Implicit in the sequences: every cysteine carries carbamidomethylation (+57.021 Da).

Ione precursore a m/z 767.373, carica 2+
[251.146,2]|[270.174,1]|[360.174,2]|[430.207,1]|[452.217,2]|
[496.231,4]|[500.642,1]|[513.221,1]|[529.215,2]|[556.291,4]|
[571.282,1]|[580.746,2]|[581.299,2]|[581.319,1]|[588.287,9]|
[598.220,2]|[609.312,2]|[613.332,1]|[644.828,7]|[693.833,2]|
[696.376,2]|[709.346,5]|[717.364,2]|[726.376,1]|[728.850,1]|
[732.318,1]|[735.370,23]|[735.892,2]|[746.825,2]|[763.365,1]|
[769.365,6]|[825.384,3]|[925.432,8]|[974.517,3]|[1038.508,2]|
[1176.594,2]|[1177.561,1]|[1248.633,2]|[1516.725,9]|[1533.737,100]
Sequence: NMLHITDTGVGM(ox)TK (90%)
Mods: oxidation on M12
Molecular formula: C63H108N18O22S2
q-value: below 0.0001
Precursor neutral mass: 1532.731 Da
Order not shown by the fragments: N1-M2, T6-D7, T8-V10, G11-K14
Assignments: 452.217 [y(4)] | 496.231 [b(4)] | 556.291 [y(11)-CH4SO++] | 581.319 [a(5)] | 588.287 [y(11)++] | 609.312 [b(5)] | 644.828 [y(12)++] | 709.346 [y(7)] | 735.370 [prec-CH4SO++] | 825.384 [b(7)] | 925.432 [y(9)] | 974.517 [y(10)-CH4SO] | 1038.508 [y(10)] | 1533.737 [prec]

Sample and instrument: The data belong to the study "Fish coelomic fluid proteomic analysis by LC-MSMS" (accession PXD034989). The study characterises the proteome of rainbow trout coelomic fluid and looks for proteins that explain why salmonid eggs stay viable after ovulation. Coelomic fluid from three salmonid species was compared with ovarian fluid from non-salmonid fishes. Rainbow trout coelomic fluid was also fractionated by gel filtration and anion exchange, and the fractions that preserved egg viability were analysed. Proteins were digested with trypsin. Measurements were performed with timsTOF Pro as the instrument.